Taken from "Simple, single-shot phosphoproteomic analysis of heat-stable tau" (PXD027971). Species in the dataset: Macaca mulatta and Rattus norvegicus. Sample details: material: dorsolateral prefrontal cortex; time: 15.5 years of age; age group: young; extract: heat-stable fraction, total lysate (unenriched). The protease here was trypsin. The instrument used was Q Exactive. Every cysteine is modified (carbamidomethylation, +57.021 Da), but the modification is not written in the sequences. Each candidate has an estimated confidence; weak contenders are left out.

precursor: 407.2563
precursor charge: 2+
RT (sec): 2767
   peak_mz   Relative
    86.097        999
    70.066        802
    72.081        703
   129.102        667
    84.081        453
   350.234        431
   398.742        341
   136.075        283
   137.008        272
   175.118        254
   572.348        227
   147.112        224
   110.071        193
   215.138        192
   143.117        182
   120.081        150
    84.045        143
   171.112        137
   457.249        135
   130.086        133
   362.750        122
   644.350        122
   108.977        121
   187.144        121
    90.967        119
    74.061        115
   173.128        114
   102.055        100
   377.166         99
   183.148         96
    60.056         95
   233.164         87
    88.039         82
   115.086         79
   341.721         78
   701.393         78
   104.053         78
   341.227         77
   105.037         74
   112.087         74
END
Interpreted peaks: no assignments
Proposed peptides: unassigned
Precursor neutral mass: 812.498 Da